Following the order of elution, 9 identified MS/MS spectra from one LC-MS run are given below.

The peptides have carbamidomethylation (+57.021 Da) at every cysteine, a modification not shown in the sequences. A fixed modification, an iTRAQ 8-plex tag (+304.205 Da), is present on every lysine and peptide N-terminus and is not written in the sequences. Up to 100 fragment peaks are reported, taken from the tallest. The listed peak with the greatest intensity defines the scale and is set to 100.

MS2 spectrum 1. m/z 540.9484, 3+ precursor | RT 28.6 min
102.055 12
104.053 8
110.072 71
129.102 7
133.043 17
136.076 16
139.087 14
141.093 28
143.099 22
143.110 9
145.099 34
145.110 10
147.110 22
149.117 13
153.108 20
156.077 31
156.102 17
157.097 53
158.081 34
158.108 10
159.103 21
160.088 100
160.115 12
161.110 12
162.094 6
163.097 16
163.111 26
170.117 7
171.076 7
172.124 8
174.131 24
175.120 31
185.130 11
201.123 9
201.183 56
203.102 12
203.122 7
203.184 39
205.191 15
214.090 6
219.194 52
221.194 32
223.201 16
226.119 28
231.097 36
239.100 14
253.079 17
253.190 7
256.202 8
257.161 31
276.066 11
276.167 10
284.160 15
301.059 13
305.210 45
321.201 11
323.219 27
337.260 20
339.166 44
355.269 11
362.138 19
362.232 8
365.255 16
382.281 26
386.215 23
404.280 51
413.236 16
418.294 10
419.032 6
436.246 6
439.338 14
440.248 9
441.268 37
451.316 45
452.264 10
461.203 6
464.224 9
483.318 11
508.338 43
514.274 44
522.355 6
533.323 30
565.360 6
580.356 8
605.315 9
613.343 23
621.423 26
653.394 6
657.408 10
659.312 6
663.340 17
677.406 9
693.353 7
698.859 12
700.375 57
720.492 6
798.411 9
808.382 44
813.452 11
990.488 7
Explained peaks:
* 175.120 = y1
* 276.167 = y2
* 514.274 = y4
* 613.343 = y5
* 700.375 = y6
* 813.452 = y7
* 404.280 = b1
* 533.323 = b2
* 693.353 = b3
* 808.382 = b4
* 990.488 = b6-H2O
* 102.055 = immonium E
* 110.072 = immonium H
* 133.043 = immonium C(cam)
Interpretation: VECDLSVTHTR
Certainty: almost certain, 99%
Close rivals: none in contention
Formula: C60[13C]7H113N20[15N]O23S
Protein: Uncharacterized protein (C7M84_023099, A0A3R7QME2)
Residues: 58-68
Observed mass: 1619.823 Da

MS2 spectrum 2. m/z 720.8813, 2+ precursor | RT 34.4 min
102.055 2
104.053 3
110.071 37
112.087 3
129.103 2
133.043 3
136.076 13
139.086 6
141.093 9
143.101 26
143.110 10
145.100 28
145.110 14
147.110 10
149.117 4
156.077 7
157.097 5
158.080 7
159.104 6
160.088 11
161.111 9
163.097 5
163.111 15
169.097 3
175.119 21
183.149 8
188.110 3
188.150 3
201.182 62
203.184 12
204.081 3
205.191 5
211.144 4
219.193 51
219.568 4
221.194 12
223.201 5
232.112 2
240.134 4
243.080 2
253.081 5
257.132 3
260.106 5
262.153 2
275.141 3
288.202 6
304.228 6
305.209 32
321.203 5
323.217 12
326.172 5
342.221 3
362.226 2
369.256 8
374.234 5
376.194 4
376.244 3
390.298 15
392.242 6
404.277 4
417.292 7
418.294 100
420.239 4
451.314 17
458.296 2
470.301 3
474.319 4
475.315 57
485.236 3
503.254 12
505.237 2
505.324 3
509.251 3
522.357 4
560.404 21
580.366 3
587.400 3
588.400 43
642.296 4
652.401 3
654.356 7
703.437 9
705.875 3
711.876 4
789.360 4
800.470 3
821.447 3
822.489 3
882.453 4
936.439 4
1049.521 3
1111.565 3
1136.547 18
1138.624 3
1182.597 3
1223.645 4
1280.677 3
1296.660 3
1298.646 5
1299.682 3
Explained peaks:
* 175.119 = y1
* 262.153 = y2
* 376.194 = y3
* 505.237 = y4
* 642.296 = y5
* 789.360 = y6
* 936.439 = y7
* 1049.521 = y8
* 392.242 = b1
* 505.324 = b2
* 652.401 = b3
* 711.876 = p-H2O 2+
* 102.055 = immonium E
* 110.071 = immonium H
* 112.087 = immonium R-NH3
Interpretation: SLFFHENSR
Certainty: highly likely, 90%
Close rivals: none in contention
Formula: C58[13C]7H97N18[15N]O18
Protein: Protein mesh (C7M84_003489, A0A423TMW9)
Residues: 815-823
Observed mass: 1439.748 Da

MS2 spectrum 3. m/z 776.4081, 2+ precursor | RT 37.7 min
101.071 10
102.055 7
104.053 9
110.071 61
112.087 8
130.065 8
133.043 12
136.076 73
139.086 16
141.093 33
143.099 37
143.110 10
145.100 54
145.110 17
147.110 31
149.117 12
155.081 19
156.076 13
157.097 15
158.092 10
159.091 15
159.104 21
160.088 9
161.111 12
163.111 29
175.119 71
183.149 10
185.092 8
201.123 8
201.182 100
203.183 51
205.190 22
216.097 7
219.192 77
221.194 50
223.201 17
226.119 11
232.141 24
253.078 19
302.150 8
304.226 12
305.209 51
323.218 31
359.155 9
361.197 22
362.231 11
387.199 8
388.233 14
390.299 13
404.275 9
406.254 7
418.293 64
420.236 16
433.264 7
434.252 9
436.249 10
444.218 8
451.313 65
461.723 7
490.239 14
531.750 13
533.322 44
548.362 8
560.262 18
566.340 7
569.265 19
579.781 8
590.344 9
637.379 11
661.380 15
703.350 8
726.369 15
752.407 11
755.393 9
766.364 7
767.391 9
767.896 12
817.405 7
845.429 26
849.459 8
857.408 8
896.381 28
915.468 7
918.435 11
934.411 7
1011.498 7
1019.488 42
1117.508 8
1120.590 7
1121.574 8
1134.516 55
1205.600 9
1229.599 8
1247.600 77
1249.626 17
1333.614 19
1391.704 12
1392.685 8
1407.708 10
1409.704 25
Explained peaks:
* 175.119 = y1
* 388.233 = y3
* 703.350 = y5
* 918.435 = y7
* 1019.488 = y8
* 1134.516 = y9
* 418.293 = b1
* 533.322 = b2
* 849.459 = b5
* 158.092 = y1-NH3
* 390.299 = a1
* 767.391 = p-H2O 2+
* 767.896 = p-NH3 2+
* 102.055 = immonium E
* 112.087 = immonium R-NH3
* 159.091 = immonium W
Interpretation: IDTTNWENVR
Certainty: almost certain, 99%
Close rivals: none in contention
Formula: C60[13C]7H106N19[15N]O22
Protein: Cytochrome c oxidase assembly protein COX16 homolog, mitochondrial (C7M84_004974, A0A3R7SV13)
Residues: 77-86
Observed mass: 1550.802 Da

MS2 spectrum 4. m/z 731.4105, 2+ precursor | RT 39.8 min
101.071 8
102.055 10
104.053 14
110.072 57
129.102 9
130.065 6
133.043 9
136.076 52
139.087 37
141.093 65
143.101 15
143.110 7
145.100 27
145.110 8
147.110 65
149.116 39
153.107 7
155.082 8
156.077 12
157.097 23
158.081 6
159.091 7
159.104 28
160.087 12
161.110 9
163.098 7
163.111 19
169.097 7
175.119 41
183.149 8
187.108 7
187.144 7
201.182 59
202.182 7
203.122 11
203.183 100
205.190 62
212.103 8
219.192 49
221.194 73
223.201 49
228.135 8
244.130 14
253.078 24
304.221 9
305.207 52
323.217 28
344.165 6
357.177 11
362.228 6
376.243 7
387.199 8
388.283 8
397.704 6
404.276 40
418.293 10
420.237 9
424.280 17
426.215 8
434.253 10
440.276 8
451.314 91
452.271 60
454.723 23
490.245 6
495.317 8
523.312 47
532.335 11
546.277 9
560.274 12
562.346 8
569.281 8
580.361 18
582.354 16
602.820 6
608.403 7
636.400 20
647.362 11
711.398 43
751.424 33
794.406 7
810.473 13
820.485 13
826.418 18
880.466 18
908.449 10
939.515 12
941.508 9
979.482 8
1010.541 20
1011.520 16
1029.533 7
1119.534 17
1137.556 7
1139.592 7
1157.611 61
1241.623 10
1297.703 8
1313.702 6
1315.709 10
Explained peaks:
* 451.314 = y1
* 582.354 = y2
* 711.398 = y3
* 826.418 = y4
* 939.515 = y5
* 1010.541 = y6
* 452.271 = b1
* 523.312 = b2
* 636.400 = b3
* 751.424 = b4
* 880.466 = b5
* 1011.520 = b6
* 424.280 = a1
* 495.317 = a2
* 608.403 = a3
* 102.055 = immonium E
* 104.053 = immonium M
Interpretation: FAIDEMK
Certainty: almost certain, 99%
Close rivals: none in contention
Formula: C52[13C]14H108N14[15N]2O18S
Protein: MAM and LDL-receptor class A domain-containing protein 1 (C7M84_003985, A0A3R7P772)
Residues: 1144-1150
Observed mass: 1460.806 Da

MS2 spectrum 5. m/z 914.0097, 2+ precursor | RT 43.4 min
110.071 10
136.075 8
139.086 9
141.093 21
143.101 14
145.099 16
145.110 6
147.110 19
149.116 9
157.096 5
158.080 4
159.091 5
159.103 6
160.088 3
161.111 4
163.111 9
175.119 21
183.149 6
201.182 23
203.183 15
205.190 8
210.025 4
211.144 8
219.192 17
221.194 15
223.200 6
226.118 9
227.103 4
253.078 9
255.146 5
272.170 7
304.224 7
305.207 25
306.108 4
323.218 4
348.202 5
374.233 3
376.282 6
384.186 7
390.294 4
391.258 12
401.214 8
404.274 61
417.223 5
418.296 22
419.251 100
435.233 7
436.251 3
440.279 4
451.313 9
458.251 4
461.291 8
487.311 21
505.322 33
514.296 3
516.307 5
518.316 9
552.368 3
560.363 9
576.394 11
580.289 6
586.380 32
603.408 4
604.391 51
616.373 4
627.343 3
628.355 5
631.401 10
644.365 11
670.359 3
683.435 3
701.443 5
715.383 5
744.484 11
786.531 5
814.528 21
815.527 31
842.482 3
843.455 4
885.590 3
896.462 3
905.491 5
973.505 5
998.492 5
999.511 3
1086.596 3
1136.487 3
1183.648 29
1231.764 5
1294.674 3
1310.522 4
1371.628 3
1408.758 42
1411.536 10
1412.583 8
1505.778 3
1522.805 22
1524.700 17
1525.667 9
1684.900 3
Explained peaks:
* 175.119 = y1
* 401.214 = y3
* 514.296 = y4
* 842.482 = y7
* 973.505 = y8
* 1183.648 = y10
* 1408.758 = y12
* 419.251 = b1
* 516.307 = b2
* 644.365 = b3
* 1086.596 = b7
* 384.186 = y3-NH3
* 1294.674 = y11-NH3
* 627.343 = b3-NH3
* 391.258 = a1
* 616.373 = a3
* 905.491 = p-NH3 2+
* 670.359 = int. PIMTIN
Interpretation: NPQPIMTINLPER
Certainty: almost certain, 98%
Close rivals: none in contention
Formula: C73[13C]7H135N22[15N]O23S
Protein: Putative mRNA export factor (C7M84_000402, A0A423TWP5)
Residues: 76-88
Observed mass: 1826.005 Da

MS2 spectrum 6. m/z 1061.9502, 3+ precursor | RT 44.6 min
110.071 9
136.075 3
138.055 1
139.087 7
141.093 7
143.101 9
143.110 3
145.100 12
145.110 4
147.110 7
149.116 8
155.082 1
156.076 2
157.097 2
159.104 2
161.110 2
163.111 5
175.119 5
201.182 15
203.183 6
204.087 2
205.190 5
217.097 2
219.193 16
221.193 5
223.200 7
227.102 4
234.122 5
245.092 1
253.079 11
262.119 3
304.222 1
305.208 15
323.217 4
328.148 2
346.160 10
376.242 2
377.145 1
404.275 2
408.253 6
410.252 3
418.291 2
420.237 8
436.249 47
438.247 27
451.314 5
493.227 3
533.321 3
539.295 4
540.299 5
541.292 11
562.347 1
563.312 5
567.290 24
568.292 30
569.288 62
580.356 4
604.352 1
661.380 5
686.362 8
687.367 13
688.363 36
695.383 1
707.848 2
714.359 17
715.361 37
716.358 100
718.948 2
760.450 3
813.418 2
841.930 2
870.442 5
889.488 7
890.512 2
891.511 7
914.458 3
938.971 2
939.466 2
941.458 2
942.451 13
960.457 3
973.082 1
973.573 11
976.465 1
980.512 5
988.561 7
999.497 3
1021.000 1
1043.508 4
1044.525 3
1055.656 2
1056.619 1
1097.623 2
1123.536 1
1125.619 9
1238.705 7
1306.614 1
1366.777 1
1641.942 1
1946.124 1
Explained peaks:
* 451.314 = y1
* 580.356 = y2
* 695.383 = y3
* 891.511 = y5
* 718.948 = y7 2+
* 1946.124 = y12
* 973.573 = y12 2+
* 420.237 = b1
* 533.321 = b2
* 661.380 = b3
* 760.450 = b4
* 889.488 = b5
* 988.561 = b6
* 1125.619 = b7
* 563.312 = b7 2+
* 1238.705 = b8
* 562.347 = y2-H2O
* 1097.623 = a7
* 110.071 = immonium H
Interpretation: DIQVEVHIPPSIDKLPVDEK
Certainty: highly likely, 90%
Close rivals: none in contention
Formula: C123[13C]21H239N34[15N]3O42
Protein: Fasciclin-2 (C7M84_001105, A0A3R7QIP8)
Residues: 203-222
Observed mass: 3182.829 Da

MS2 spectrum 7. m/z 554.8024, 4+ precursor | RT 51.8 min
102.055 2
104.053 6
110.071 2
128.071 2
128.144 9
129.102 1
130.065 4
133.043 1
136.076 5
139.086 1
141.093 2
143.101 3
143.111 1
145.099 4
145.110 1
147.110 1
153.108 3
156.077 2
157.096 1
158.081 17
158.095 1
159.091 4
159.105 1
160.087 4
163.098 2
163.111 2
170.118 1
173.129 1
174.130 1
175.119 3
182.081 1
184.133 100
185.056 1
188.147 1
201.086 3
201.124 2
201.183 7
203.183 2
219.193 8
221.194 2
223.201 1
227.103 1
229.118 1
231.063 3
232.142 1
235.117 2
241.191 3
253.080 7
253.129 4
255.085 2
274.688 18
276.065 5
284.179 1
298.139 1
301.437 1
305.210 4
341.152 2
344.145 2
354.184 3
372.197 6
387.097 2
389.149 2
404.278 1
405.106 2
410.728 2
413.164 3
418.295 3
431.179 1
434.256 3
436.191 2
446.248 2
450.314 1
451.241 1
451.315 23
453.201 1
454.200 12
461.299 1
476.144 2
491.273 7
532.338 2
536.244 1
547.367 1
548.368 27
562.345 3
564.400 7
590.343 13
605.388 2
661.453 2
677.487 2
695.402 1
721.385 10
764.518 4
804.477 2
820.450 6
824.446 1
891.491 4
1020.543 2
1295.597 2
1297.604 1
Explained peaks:
* 451.315 = y1
* 548.368 = y2
* 274.688 = y2 2+
* 661.453 = y3
* 461.299 = y5 2+
* 434.256 = b1
* 491.273 = b2
* 590.343 = b3
* 721.385 = b4
* 820.450 = b5
* 891.491 = b6
* 1020.543 = b7
* 1295.597 = b9
* 562.345 = a3
* 387.097 = int. ECD-H2O
* 389.149 = int. CDL
* 405.106 = int. ECD
* 476.144 = int. AECD
* 102.055 = immonium E
* 104.053 = immonium M
* 133.043 = immonium C(cam)
* 305.210 = tag ion
Interpretation: EGVMVAECDLFLPK
Certainty: almost certain, 99%
Close rivals: none in contention
Formula: C85[13C]14H162N22[15N]2O28S2
Protein: S10e ribosomal protein (C7M84_000356, A0A423TWT2)
Residues: 18-31
Observed mass: 2215.180 Da

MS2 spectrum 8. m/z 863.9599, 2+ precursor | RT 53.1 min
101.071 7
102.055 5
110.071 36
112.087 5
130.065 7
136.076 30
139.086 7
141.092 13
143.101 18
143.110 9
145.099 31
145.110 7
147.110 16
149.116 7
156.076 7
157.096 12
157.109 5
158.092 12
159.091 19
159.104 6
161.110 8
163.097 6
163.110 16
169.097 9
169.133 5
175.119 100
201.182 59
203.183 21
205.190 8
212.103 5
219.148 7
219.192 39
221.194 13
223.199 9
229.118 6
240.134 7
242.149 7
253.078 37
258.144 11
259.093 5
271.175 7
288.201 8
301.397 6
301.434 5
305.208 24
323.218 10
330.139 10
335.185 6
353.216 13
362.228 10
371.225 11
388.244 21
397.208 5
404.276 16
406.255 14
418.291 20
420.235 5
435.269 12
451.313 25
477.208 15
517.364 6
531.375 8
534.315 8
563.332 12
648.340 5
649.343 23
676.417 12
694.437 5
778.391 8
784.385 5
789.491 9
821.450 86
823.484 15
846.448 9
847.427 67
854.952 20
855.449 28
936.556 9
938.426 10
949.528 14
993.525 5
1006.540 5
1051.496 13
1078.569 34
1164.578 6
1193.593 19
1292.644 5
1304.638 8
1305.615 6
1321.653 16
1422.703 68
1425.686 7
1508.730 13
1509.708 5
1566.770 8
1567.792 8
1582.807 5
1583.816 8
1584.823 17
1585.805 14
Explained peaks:
* 175.119 = y1
* 288.201 = y2
* 435.269 = y3
* 563.332 = y4
* 676.417 = y5
* 789.491 = y6
* 949.528 = y7
* 1078.569 = y8
* 1193.593 = y9
* 1321.653 = y10
* 406.255 = b1
* 534.315 = b2
* 649.343 = b3
* 778.391 = b4
* 938.426 = b5
* 1051.496 = b6
* 1164.578 = b7
* 1292.644 = b8
* 157.109 = y1-H2O
* 158.092 = y1-NH3
* 271.175 = y2-NH3
* 1304.638 = y10-NH3
* 1422.703 = b9-NH3
* 854.952 = p-H2O 2+
* 855.449 = p-NH3 2+
* 101.071 = immonium Q
* 102.055 = immonium E
* 112.087 = immonium R-NH3
Interpretation: TQDECILQFLR
Certainty: almost certain, 99%
Close rivals: none in contention
Formula: C68[13C]7H123N20[15N]O23S
Protein: SWI/SNF complex subunit SMARCC2 (C7M84_012481, A0A3R7QJC0)
Residues: 602-612
Observed mass: 1725.905 Da

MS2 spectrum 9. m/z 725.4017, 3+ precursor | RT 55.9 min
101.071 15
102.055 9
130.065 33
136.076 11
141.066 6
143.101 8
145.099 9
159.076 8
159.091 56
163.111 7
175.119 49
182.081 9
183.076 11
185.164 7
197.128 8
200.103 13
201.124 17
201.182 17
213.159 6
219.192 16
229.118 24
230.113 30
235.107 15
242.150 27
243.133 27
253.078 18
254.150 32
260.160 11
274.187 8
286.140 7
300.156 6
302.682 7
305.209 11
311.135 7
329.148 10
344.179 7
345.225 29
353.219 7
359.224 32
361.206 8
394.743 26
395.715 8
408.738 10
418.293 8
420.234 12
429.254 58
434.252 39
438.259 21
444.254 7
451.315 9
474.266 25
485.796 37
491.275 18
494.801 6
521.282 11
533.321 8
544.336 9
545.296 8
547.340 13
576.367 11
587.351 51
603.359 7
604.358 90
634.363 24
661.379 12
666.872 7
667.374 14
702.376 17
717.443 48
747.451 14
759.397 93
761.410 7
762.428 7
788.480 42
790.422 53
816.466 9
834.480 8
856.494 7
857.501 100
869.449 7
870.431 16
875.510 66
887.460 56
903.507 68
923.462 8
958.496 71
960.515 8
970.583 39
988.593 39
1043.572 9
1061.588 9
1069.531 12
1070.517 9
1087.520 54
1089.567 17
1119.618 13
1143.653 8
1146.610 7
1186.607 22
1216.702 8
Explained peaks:
* 175.119 = y1
* 274.187 = y2
* 345.225 = y3
* 474.266 = y4
* 587.351 = y5
* 702.376 = y6
* 759.397 = y7
* 887.460 = y8
* 958.496 = y9
* 1087.520 = y10
* 1186.607 = y11
* 434.252 = b1
* 491.275 = b2
* 604.358 = b3
* 717.443 = b4
* 788.480 = b5
* 875.510 = b6
* 988.593 = b7
* 1216.702 = b9
* 869.449 = y8-H2O
* 870.431 = y8-NH3
* 1069.531 = y10-H2O
* 1070.517 = y10-NH3
* 857.501 = b6-H2O
* 970.583 = b7-H2O
* 576.367 = a3
* 141.066 = int. AS-H2O
* 159.076 = int. AS
* 185.164 = int. LV-CO
* 200.103 = int. AQ
* 201.124 = int. SL
* 213.159 = int. LV
* 229.118 = int. VE
* 243.133 = int. IE
* 286.140 = int. GDI
* 300.156 = int. VEA
* 101.071 = immonium Q
* 102.055 = immonium E
* 305.209 = tag ion
Interpretation: EGILASLVEAQGDIEAVR
Certainty: almost certain, 99%
Close rivals: none in contention
Formula: C87[13C]7H160N25[15N]O32
Observed mass: 2173.183 Da

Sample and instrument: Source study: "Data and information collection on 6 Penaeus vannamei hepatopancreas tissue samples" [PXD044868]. The sample material stems from Penaeus vannamei. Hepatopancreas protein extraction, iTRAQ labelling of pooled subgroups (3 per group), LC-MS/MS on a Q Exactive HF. The sample: material: hepatopancreas; treatment: white spot syndrome virus infection; time: 12 h post infection. Protein digestion was performed with trypsin. Instrument used: Q Exactive HF.